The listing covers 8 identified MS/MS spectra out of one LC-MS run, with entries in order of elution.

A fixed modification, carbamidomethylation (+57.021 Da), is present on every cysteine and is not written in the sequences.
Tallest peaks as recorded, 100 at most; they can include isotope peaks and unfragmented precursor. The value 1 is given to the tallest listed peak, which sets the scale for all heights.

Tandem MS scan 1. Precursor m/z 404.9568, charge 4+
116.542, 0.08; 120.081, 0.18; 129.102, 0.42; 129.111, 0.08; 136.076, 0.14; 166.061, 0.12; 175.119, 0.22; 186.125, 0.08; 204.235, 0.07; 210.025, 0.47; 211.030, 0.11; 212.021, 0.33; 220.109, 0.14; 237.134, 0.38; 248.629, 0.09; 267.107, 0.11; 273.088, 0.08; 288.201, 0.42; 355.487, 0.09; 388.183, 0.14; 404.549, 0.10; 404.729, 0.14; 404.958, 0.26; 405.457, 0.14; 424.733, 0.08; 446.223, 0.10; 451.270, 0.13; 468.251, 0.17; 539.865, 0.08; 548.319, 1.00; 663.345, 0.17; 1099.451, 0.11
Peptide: VHEGTGTSGKDPYLR (confident, 99%)
Theoretical neutral mass: 1615.7954 Da
Cleavages seen: 8 of 14
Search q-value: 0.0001
Labelled peaks: 136.08 [Y immonium], 175.12 [y1], 186.13 [int GK], 237.13 [b2], 267.11 [int HE], 288.20 [y2], 388.18 [int SGKD], 404.96 [p++++], 424.73 [y7++], 451.27 [y3], 468.25 [y8++], 548.32 [y4], 663.35 [y5]

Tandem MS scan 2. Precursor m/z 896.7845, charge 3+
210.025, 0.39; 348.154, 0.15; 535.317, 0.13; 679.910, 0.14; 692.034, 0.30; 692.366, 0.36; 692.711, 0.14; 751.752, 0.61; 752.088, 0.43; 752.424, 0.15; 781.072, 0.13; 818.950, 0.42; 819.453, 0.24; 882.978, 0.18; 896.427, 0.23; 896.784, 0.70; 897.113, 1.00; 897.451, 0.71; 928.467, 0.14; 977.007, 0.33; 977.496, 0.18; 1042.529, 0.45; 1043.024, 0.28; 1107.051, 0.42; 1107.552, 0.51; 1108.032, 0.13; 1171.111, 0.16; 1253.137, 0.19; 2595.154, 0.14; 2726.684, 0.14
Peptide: SPYKEMGMQPQPNLAPRYEARPK (fairly confident, 90%)
Theoretical neutral mass: 2687.3312 Da
Cleavages seen: 6 of 22
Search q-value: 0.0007
Labelled peaks: 348.15 [b3], 781.07 [y20+++], 818.95 [y14++], 819.45 [y14++ iso1], 882.98 [y15++], 896.78 [p+++], 897.11 [p+++ iso1], 897.45 [p+++ iso2], 977.01 [y17++], 1042.53 [y18++], 1043.02 [y18++ iso1], 1107.05 [y19++], 1107.55 [y19++ iso1]

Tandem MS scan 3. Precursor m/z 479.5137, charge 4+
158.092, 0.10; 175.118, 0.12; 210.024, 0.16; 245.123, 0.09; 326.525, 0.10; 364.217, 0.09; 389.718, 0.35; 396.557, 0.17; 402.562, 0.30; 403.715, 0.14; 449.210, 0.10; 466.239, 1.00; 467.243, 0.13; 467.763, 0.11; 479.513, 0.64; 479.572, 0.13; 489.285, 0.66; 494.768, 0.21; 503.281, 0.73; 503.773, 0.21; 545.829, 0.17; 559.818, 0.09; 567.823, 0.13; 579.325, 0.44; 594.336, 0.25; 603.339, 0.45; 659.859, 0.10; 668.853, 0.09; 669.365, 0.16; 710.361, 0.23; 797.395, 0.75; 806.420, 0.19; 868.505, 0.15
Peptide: AKVERVGQHISMIGFSR (fairly confident, 90%)
Theoretical neutral mass: 1914.0258 Da
Cleavages seen: 7 of 16
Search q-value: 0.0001
Labelled peaks: 158.09 [y1-NH3], 175.12 [y1], 245.12 [y2-NH3], 402.56 [b11+++], 449.21 [y4-NH3], 466.24 [y4], 467.24 [y4 iso1], 479.51 [p++++], 494.77 [b9-NH3++], 503.28 [b9++], 559.82 [b10++], 579.33 [y5], 594.34 [b11-H2O++], 603.34 [b11++], 659.86 [b12-H2O++], 668.85 [b12++], 710.36 [y6], 797.40 [y7], 868.51 [b8]

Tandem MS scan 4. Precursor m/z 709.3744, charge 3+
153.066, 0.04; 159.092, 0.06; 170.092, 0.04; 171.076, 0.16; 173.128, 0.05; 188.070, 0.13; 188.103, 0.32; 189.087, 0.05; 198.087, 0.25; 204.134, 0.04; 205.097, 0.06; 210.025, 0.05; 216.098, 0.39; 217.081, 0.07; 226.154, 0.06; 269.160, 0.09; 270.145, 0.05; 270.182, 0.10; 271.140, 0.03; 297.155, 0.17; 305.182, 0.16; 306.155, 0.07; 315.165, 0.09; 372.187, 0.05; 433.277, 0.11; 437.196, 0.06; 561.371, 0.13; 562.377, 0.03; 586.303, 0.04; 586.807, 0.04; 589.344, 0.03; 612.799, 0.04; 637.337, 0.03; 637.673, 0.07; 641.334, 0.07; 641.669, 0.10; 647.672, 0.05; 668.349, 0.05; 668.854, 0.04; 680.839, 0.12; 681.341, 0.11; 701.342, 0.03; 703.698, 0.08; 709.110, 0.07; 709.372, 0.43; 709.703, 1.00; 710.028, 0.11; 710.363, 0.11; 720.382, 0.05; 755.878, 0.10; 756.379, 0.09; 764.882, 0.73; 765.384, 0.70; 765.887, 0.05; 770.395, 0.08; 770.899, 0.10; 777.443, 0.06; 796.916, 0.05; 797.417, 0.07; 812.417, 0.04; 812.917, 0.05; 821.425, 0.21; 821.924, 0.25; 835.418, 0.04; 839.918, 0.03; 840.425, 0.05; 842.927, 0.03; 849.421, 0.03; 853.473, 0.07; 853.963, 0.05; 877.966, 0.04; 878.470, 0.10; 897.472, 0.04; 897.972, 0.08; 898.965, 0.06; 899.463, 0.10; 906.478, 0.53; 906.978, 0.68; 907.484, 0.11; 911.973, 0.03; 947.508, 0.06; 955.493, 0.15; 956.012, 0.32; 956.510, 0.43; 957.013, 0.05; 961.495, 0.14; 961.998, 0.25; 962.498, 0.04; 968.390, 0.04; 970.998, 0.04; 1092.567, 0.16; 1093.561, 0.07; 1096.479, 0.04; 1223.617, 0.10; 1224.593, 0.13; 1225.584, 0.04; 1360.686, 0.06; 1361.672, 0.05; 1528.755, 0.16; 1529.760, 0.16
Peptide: NTVGLLPAHMWETDKKTGK (confident, 99%)
Theoretical neutral mass: 2125.0990 Da
Cleavages seen: 13 of 18
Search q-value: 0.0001
Labelled peaks: 159.09 [W immonium], 188.10 [a2], 189.09 [int TD-CO], 198.09 [b2-H2O], 204.13 [y2], 216.10 [b2], 217.08 [int TD], 270.18 [int VGL], 297.16 [b3-H2O], 305.18 [y3], 306.16 [int PAH], 315.17 [b3], 372.19 [b4], 433.28 [y4], 437.20 [int PAHM], 561.37 [y5], 562.38 [y5 iso1], 637.67 [y17+++], 680.84 [y11++], 681.34 [y11++ iso1], 703.70 [p-NH3+++], 709.37 [p+++], 709.70 [p+++ iso1], 755.88 [y13-H2O++], 756.38 [y13-H2O++ iso1], 764.88 [y13++], 765.38 [y13++ iso1], 765.89 [y13++ iso2], 777.44 [y7], 812.42 [y14-H2O++], 812.92 [y14-NH3++], 821.43 [y14++], 821.92 [y14++ iso1], 877.97 [y15++], 897.47 [y16-H2O++], 897.97 [y16-NH3++], 956.01 [y17++], 956.51 [y17++ iso1], 957.01 [y17++ iso2], 962.00 [b17++], 962.50 [b17++ iso1], 1092.57 [y9], 1223.62 [y10], 1528.76 [y13], 1529.76 [y13 iso1]

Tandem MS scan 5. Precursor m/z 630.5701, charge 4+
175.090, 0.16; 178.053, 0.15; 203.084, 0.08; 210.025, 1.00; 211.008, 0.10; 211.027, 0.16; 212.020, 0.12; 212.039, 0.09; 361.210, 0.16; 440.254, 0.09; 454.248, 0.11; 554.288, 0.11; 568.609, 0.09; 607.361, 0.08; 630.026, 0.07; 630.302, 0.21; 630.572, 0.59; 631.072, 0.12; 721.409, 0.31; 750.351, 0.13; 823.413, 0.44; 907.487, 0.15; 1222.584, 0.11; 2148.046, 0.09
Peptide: TRHVLNWLNYDGNLPNHNSVR (fairly confident, 90%)
Theoretical neutral mass: 2518.2578 Da
Cleavages seen: 7 of 20
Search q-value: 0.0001
Labelled peaks: 361.21 [b6++], 454.25 [b7++], 554.29 [y10++], 607.36 [b5], 630.57 [p++++], 721.41 [b6], 750.35 [y13++], 823.41 [y7], 907.49 [b7], 1222.58 [y11]

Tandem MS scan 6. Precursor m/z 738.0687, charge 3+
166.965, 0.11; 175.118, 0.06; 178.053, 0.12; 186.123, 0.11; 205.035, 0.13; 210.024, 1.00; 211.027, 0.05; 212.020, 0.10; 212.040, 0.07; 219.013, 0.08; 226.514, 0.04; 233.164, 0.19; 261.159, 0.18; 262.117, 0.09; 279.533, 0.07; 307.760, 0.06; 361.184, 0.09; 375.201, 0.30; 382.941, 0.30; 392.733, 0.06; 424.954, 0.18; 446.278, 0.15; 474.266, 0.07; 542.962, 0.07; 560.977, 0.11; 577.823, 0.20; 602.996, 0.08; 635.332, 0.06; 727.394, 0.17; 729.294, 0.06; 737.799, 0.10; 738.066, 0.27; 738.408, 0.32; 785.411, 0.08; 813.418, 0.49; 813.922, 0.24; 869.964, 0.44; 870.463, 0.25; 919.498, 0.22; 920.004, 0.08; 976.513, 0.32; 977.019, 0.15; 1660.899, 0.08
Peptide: IFNVLGDAIDQRGPVGEKQR (fairly confident, 90%)
Theoretical neutral mass: 2211.1760 Da
Cleavages seen: 8 of 19
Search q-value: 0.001
Labelled peaks: 175.12 [y1], 233.16 [a2], 261.16 [b2], 262.12 [int FN], 361.18 [int FNV], 375.20 [b3], 446.28 [a4], 474.27 [b4], 577.82 [y10++], 635.33 [y11++], 727.39 [y13++], 738.07 [p+++], 813.42 [y15++], 813.92 [y15++ iso1], 869.96 [y16++], 870.46 [y16++ iso1], 919.50 [y17++], 920.00 [y17++ iso1], 976.51 [y18++], 977.02 [y18++ iso1]

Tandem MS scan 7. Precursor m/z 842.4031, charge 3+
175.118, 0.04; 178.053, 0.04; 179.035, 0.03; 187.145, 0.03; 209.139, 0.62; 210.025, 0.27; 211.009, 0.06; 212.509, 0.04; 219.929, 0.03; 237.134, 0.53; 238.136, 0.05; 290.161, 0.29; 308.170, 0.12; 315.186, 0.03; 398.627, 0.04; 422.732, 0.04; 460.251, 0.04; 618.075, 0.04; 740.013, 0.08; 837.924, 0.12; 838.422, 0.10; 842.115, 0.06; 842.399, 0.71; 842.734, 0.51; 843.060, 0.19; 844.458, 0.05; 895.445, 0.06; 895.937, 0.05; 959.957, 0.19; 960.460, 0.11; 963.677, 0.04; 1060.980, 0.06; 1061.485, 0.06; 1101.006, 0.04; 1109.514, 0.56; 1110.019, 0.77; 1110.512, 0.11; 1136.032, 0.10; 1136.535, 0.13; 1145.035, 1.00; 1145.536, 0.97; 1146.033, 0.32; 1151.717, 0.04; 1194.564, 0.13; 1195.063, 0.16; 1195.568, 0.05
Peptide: HVAPSDEDVAEMLTADREVPTSR (fairly confident, 90%)
Theoretical neutral mass: 2524.1864 Da
Cleavages seen: 10 of 22
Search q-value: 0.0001
Labelled peaks: 175.12 [y1], 209.14 [a2], 237.13 [b2], 238.14 [b2 iso1], 290.16 [b3-H2O], 308.17 [b3], 422.73 [y7++], 460.25 [y4], 740.01 [y20+++], 837.92 [y15++], 838.42 [y15++ iso1], 842.40 [p+++], 842.73 [p+++ iso1], 844.46 [y7], 895.45 [y16++], 959.96 [y17++], 960.46 [y17++ iso1], 1060.98 [y19++], 1061.49 [y19++ iso1], 1101.01 [y20-NH3++], 1109.51 [y20++], 1110.02 [y20++ iso1], 1110.51 [y20++ iso2], 1136.03 [y21-H2O++], 1136.54 [y21-H2O++ iso1], 1145.04 [y21++], 1145.54 [y21++ iso1], 1146.03 [y21++ iso2], 1194.56 [y22++], 1195.06 [y22++ iso1], 1195.57 [y22++ iso2]

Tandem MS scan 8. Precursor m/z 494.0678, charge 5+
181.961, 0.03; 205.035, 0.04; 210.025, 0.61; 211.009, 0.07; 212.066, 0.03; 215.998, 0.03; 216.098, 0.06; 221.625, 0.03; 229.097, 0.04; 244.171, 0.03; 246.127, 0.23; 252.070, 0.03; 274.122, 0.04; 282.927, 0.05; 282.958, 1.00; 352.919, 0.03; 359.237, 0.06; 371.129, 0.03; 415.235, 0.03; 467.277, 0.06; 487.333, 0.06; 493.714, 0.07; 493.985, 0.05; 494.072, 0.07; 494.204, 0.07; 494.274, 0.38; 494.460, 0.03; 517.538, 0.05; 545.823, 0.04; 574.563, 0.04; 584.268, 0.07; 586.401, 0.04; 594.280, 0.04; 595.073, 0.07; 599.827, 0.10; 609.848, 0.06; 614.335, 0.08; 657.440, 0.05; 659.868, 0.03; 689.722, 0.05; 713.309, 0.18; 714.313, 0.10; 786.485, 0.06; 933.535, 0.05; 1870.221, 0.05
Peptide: ATNNPKSPTHTVEGVFEAVKALR (fairly confident, 90%)
Theoretical neutral mass: 2465.3027 Da
Cleavages seen: 8 of 22
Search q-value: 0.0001
Labelled peaks: 244.17 [y4++], 359.24 [y3], 467.28 [y8++], 487.33 [y4], 586.40 [y5], 609.85 [y11++], 614.34 [y17+++], 657.44 [y6], 786.49 [y7], 933.54 [y8]

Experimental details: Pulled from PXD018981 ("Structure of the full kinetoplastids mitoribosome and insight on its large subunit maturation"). Species in the dataset: Leishmania tarentolae and Trypanosoma cruzi cruzi. The protease used was trypsin. MS instrument: Q Exactive.